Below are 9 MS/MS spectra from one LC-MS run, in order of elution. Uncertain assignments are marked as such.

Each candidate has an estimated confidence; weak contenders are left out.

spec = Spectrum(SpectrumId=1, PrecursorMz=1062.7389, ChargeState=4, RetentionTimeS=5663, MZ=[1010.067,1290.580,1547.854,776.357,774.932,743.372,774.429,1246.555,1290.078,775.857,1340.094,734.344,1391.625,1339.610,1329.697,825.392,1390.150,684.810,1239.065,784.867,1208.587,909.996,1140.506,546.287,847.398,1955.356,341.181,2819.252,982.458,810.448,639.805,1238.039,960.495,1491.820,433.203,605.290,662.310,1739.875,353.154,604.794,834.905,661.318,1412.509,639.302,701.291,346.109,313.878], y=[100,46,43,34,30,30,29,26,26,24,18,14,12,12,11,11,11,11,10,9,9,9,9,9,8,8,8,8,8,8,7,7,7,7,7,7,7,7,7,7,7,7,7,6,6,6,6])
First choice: TNHIGHTGYLNC[+57.0215]VTVSPDGSLC[+57.0215]ASGGKDGQAMLWDLNDGK at M+2 (very likely)
Molecular formula: C178H277N53O62S3 | Order not fixed by the main ion series: T1-H3, I4-N11, P17-D18, G19-M32, N37-K40
Peak assignments: b3 (353.154); y4 (433.203); y5 (546.287); b11++ (604.794); y6 (661.318); b12++ (684.810); b13++ (734.344); b7-H2O (743.372); b14-H2O++ (775.857); b14-NH3++ (776.357); b14++ (784.867); b15-H2O++ (825.392); y7 (847.398); y8 (960.495); y22++ (1140.506); b11 (1208.587); y24-NH3++ (1238.039); y24++ (1246.555); y25++ (1290.078); y25++ iso1 (1290.580); y26++ (1339.610); y27++ (1390.150); b37-H2O++ (1955.356)

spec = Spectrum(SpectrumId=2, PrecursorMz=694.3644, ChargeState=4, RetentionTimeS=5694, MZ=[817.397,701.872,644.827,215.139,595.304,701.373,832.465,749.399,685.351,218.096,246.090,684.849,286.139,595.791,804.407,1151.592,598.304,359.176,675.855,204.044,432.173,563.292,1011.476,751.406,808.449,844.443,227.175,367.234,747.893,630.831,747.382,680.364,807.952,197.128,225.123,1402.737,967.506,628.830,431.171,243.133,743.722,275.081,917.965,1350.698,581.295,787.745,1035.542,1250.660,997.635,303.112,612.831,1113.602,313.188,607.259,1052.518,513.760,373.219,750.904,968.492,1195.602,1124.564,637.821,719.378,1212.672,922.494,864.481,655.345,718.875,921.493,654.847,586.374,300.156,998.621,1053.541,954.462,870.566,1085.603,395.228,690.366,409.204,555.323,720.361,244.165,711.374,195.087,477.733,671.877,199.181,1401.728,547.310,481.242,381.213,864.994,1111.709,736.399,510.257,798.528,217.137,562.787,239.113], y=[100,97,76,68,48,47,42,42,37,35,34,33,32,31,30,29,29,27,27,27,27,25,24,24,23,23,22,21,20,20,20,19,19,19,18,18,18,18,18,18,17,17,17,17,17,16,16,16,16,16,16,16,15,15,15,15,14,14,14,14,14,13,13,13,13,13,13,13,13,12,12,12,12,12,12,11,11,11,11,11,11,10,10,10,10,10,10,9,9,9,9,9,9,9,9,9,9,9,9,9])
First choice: ELGLDPSKVNINGGAIALGHPIGASGC[+57.0215]R at M+1 (near certain)
Molecular formula: C118H197N37O38S | Order not fixed by the main ion series: E1-L2, P6-K8, N10-I11, P21-I22, G23-R28
Peak assignments: a2 (215.139); b2-H2O (225.123); b2 (243.133); int. GLD (286.139); b3 (300.156); int. PSK (313.188); b4-H2O (395.228); y8++ (409.204); y9++ (477.733); b5-H2O (510.257); y11++ (562.787); y11++ iso1 (563.292); y12++ (598.304); y6 (607.259); y13++ (654.847); y13++ iso1 (655.345); y14++ (690.366); y15++ (718.875); y15++ iso1 (719.378); y16++ (747.382); y23+++ (749.399); y24+++ (787.745); y17++ (804.407); y8 (817.397); y26+++ (844.443); y19++ (917.965); b9-NH3 (922.494); y9 (954.462); y20++ (967.506); y10 (1011.476); b10-H2O (1035.542); y11 (1124.564); y12 (1195.602)

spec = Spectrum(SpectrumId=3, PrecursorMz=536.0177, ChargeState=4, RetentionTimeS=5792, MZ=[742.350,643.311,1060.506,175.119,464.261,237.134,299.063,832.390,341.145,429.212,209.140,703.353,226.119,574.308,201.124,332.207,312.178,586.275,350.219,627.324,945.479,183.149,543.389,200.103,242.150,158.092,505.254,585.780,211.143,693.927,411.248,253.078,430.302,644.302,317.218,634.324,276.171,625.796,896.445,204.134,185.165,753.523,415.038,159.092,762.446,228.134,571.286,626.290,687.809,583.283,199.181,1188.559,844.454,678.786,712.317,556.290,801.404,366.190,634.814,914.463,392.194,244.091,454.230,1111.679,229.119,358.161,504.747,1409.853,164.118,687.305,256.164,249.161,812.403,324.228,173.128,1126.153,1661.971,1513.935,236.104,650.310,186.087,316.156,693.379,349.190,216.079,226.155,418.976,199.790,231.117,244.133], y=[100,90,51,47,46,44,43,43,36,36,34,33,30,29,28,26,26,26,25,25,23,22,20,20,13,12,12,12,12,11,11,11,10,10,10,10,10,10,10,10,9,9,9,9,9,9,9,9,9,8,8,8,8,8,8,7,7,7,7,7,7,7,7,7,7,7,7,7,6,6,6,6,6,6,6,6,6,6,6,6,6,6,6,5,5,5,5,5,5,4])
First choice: HVINYDLPQDIEEYVHR at M+1 (near certain)
Molecular formula: C96H142N26O30 | Order not fixed by the main ion series: H1-V2
Peak assignments: y1-NH3 (158.092); y1 (175.119); int. LP-CO (183.149); int. DL-CO (201.124); a2 (209.140); int. LP (211.143); int. PQ (226.119); int. IN (228.134); int. DL (229.119); b2 (237.134); int. QD (244.091); y2 (312.178); b3-H2O (332.207); int. PQD (341.145); b3 (350.219); int. DIE (358.161); y3 (411.248); y10+++ (429.212); int. DLPQ (454.230); b4 (464.261); y4 (574.308); y9-H2O++ (585.780); y9-NH3++ (586.275); b5 (627.324); y10++ (643.311); y5 (703.353); int. PQDIEE (712.317); b6 (742.350); y6 (832.390); y7 (945.479); y8 (1060.506); y9 (1188.559)

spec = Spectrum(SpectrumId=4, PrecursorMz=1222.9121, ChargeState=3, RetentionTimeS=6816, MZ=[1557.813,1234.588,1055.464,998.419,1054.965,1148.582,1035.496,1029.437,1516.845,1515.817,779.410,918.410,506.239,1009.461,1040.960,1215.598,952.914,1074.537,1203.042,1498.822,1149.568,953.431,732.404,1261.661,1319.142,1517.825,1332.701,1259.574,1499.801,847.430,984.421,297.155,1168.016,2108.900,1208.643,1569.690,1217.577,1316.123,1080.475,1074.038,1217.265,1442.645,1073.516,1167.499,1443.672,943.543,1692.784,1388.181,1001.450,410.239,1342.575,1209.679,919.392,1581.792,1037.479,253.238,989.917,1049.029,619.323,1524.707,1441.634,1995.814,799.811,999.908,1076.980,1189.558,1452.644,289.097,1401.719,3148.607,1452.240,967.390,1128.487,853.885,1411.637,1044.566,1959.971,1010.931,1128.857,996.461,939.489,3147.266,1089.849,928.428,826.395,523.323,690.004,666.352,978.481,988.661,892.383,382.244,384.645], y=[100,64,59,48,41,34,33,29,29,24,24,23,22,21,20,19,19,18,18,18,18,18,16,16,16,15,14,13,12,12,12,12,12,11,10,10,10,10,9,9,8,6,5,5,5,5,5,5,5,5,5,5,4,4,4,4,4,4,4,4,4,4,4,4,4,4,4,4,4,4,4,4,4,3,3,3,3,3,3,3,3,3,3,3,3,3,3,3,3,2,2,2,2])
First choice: AIVDC[+57.0215]GFEHPSEVQHEC[+57.0215]IPQAILGMDIIC[+57.0215]QAK at M+1 (near certain)
Molecular formula: C157H249N43O50S4 | Order not fixed by the main ion series: A1-E8, P10-E12, P19-Q20, C29-K32
Peak assignments: int. C[+57.0215]Q (289.097); int. PQA (297.155); int. IPQA (410.239); y4 (506.239); int. PQAIL (523.323); y5 (619.323); y6 (732.404); y14++ (779.410); y7 (847.430); b15++ (853.885); b8 (892.383); b16++ (918.410); y8 (978.481); b17-NH3++ (989.917); b17++ (998.419); a9 (1001.450); b9 (1029.437); y9 (1035.496); y18++ (1049.029); b18++ (1054.965); b18++ iso1 (1055.464); y10 (1148.582); b20++ (1167.499); b21++ (1203.042); b22++ (1259.574); y11 (1261.661); b23++ (1316.123); y23++ (1319.142); y12 (1332.701); b12 (1342.575); b13 (1441.634); b13 iso1 (1442.645); y25-NH3++ (1443.672); y14 (1557.813); b14 (1569.690); y17 (1959.971); b17 (1995.814); b18 (2108.900)

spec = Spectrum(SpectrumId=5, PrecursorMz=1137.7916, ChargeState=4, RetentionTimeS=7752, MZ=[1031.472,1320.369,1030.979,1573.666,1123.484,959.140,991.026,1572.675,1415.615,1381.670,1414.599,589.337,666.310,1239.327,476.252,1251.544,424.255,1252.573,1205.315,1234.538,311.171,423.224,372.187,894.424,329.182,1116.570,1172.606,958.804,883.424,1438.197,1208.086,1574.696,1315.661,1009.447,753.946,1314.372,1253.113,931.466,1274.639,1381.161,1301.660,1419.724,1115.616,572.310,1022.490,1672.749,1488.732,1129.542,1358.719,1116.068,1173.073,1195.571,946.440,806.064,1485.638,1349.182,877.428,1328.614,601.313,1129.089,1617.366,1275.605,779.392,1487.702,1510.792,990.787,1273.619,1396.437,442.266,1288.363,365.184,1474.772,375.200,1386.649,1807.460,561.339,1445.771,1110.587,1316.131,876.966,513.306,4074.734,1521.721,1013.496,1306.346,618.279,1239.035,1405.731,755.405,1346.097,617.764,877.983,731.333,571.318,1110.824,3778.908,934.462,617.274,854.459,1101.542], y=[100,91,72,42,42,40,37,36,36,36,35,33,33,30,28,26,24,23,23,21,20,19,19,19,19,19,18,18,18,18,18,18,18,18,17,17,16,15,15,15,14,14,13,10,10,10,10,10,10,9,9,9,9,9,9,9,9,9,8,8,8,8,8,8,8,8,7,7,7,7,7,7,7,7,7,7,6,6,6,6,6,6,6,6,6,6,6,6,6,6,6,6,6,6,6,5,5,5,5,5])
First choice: SGINPFDSQEAKPYKNDPEILAMTNLVSAYQNDDINEFEK at M+3 (likely); SGINPFDSQEAKPYKNDPEILAMTN[+0.9840]LVSAYQNDDINEFEK at M+2 (long shot)
Peak assignments (first sequence): int. EAK-H2O (311.171); int. EAK (329.182); b4 (372.187); y3 (423.224); y10-H2O++ (617.274); y10-NH3++ (617.764); y5 (666.310); b7 (731.333); y6 (779.392); y7 (894.424); b9 (946.440); b26+++ (958.804); b26+++ iso1 (959.140); y8 (1009.447); y9 (1123.484); b22++ (1208.086); y10-NH3 (1234.538); y10 (1251.544); b23++ (1273.619); b25++ (1381.161); b25++ iso1 (1381.670); y11 (1414.599); y12 (1485.638); b28-H2O++ (1521.721); y13 (1572.675); y13 iso1 (1573.666)

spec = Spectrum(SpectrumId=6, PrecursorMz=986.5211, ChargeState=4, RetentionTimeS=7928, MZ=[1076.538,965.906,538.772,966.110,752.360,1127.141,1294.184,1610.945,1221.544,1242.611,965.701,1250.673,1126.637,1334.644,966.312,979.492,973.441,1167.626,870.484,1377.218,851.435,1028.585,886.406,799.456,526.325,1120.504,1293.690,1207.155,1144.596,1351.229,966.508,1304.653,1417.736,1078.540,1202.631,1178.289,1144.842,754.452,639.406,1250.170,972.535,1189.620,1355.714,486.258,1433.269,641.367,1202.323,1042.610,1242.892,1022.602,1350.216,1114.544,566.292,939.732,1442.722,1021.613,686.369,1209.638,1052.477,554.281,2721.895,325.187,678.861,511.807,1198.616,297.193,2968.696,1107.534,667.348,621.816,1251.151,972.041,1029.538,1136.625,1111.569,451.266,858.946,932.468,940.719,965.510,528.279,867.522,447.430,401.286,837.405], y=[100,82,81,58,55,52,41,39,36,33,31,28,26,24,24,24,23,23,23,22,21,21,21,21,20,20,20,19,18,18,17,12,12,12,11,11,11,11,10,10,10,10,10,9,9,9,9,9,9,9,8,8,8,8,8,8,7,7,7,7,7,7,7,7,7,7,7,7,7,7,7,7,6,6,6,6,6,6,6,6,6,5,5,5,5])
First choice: KELDSLLADEQLSSC[+57.0215]PVLILGNKIDIPGAVGEDYIR at M+2 (near certain)
Molecular formula: C173H286N44O58S | Order not fixed by the main ion series: K1-D4, S5-L6, D9-E10, S14-C15, P16-V17, G21-N22, G28-A29, G31-E32, Y34-R36
Peak assignments: int. PGAV (325.187); y3 (451.266); b4 (486.258); y10++ (538.772); y4 (566.292); b11++ (621.816); b6 (686.369); y6 (752.360); b7 (799.456); y7 (851.435); y16++ (858.946); b8 (870.484); y18++ (972.041); y18++ iso1 (972.535); y9 (979.492); y19++ (1028.585); y10 (1076.538); b10 (1114.544); y21++ (1126.637); y21++ iso1 (1127.141); y11 (1189.620); b22++ (1198.616); b11 (1242.611); y23++ (1250.170); y23++ iso1 (1250.673); y24++ (1293.690); y24++ iso1 (1294.184); y12 (1304.653); y25++ (1350.216); b12 (1355.714); y13 (1417.736); b26++ (1433.269); b13 (1442.722)

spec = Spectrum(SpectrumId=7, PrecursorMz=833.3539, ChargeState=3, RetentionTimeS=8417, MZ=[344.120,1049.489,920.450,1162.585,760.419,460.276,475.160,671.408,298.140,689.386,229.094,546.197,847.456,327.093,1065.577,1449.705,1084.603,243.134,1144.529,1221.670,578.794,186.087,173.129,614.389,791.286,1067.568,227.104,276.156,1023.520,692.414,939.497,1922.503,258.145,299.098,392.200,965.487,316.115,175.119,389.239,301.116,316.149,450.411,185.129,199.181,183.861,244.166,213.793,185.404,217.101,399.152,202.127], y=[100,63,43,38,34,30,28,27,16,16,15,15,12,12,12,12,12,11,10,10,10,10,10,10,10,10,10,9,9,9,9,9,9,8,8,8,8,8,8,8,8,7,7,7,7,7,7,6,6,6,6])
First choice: [+43.0058]-NADMAEDMQTDAIEC[+57.0215]ATQALEK (very likely)
Molecular formula: C98H160N28O42S3 | Order not fixed by the main ion series: N1-A2, E6-A12, T17-Q18, E21-K22
Peak assignments: int. AI (185.129); b2 (229.094); int. IE (243.134); y2-H2O (258.145); y2 (276.156); int. AED (316.115); b3-NH3 (327.093); b3 (344.120); y3 (389.239); y4 (460.276); b4 (475.160); b5 (546.197); y6 (689.386); y7 (760.419); y8 (920.450); y9 (1049.489); y10 (1162.585)

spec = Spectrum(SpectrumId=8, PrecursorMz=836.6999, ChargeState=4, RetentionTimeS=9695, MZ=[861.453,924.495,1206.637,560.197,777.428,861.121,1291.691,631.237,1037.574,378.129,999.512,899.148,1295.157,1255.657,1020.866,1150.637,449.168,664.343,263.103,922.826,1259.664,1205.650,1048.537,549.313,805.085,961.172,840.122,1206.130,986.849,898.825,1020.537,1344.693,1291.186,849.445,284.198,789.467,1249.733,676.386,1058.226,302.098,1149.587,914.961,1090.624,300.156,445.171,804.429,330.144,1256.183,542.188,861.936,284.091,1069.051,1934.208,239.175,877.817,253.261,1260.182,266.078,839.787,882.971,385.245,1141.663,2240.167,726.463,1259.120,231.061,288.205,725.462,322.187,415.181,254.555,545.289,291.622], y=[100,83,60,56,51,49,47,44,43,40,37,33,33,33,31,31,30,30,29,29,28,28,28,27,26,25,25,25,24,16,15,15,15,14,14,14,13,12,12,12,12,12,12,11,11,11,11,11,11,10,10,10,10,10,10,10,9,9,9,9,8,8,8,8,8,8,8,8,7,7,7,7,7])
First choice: VALTGLTVAEYFRDKEGQDVLLFIDNIFR at M+1 (toss-up); VALTGLTVAEYFRDKEGQ[+0.9840]DVLLFIDNIFR (long shot)
Peak assignments (first sequence): b3 (284.198); int. VAE (300.156); y2 (322.187); b4 (385.245); y4 (549.313); y5 (664.343); y6 (777.428); y7 (924.495); y25+++ (986.849); y26+++ (1020.537); y26+++ iso1 (1020.866); y8 (1037.574); y27+++ (1058.226); y10 (1249.733)

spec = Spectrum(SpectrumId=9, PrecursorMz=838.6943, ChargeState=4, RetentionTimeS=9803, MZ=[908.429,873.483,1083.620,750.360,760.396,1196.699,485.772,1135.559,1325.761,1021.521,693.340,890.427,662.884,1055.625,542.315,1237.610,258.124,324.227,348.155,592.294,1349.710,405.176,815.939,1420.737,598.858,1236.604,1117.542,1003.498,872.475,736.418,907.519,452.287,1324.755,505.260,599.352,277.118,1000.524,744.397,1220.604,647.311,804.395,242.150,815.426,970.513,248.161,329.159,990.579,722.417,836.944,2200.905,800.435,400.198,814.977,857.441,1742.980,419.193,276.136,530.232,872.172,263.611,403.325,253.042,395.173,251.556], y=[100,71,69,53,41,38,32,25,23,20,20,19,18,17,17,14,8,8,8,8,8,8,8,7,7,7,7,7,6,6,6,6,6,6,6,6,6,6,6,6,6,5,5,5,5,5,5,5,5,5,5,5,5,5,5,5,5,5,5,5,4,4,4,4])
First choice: LLDRFDLPLLQFEAAWALTNIASGTSEQTK at M+3 (near certain)
Molecular formula: C152H238N38O47 | Order not fixed by the main ion series: L1-D6, E13-A15, E27-Q28, T29-K30
Peak assignments: int. LQ (242.150); y2 (248.161); int. AW (258.124); int. QF (276.136); int. FE (277.118); int. LPL (324.227); int. AAW (329.159); int. FEA (348.155); int. AAWA (400.198); int. QFE (405.176); y8++ (419.193); int. PLLQ (452.287); b8++ (485.772); y4 (505.260); b9++ (542.315); y5 (592.294); b10++ (598.858); int. PLLQF (599.352); b11++ (662.884); y6 (693.340); b12++ (736.418); y7 (750.360); b6 (760.396); b7 (873.483); y9-H2O (890.427); y9 (908.429); b17++ (1000.524); y10-H2O (1003.498); y10 (1021.521); a9 (1055.625); b9 (1083.620); y11-H2O (1117.542); y11 (1135.559); b10 (1196.699); y12 (1236.604); y12 iso1 (1237.610); b11 (1324.755); b11 iso1 (1325.761); y13 (1349.710); y14 (1420.737); b15 (1742.980)

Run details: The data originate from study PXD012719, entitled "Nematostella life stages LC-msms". The sample was obtained from Nematostella vectensis. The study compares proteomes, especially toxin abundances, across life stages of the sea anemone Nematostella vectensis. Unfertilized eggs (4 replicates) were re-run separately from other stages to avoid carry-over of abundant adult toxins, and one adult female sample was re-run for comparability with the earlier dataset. The digest was prepared with trypsin. Mass spectrometer: Q Exactive. Fragmentation method: HCD.